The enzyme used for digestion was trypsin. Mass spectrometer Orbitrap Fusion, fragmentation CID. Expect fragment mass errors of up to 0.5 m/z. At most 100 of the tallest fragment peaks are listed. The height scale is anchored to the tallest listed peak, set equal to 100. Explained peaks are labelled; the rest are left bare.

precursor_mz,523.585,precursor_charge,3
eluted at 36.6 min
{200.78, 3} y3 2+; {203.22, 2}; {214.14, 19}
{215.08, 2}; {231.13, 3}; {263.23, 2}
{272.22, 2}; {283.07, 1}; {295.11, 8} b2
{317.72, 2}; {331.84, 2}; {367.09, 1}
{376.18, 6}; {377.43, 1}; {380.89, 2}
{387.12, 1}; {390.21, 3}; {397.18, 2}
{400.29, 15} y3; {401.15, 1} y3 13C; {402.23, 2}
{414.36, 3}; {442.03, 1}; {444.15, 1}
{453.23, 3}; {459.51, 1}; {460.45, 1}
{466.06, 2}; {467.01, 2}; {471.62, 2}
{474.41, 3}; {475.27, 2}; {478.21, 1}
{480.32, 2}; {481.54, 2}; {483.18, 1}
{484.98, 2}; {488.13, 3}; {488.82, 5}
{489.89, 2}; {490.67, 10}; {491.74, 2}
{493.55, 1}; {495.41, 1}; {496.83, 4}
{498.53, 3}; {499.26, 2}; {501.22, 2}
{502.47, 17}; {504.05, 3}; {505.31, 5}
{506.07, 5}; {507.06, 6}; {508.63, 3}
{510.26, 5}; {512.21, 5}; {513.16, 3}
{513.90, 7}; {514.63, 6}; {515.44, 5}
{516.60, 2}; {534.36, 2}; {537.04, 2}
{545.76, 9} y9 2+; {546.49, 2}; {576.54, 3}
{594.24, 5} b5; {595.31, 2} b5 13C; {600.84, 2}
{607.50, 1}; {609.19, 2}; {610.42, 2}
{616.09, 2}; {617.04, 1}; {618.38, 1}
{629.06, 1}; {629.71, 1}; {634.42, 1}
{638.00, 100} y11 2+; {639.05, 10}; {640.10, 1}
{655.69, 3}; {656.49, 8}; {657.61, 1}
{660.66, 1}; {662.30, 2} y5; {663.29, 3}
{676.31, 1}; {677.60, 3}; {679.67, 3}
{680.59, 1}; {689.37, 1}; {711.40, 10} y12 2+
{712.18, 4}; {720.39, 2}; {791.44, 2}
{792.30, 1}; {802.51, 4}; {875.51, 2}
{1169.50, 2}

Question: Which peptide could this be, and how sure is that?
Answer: FM[Oxidation]GQNPSEFDPRK
Chance of being right: 0.99

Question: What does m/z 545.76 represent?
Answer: The peak at m/z 545.76 is assigned to y9 2+, which represents the last 9 residues (NPSEFDPRK), charge 2+.